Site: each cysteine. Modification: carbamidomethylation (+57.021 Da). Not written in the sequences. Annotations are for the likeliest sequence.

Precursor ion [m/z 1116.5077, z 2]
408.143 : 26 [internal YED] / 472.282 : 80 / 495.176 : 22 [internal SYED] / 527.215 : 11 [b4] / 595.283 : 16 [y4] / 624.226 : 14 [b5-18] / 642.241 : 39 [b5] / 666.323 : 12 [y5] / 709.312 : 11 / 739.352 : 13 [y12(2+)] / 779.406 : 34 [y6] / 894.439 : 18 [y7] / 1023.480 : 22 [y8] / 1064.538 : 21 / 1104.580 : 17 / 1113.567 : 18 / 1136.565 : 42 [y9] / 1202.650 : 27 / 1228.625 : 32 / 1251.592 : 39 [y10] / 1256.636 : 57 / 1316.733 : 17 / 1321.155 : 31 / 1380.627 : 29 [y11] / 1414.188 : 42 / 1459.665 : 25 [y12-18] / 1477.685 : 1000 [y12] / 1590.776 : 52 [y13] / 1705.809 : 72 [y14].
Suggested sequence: FSYEDIPEDLEDLAQEYR (secure)
Modified residues: none | Theoretical neutral mass: 2230.9906 Da | Intensity explained: 81% | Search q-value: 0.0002 | Measured neutral mass: 2231.001 Da | Order not shown by the fragments: F1-E4, Q15-R18

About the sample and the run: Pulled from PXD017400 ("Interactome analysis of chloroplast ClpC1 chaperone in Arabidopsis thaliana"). Sample from Arabidopsis thaliana. Digestion was done with trypsin. Instrument | Q Exactive.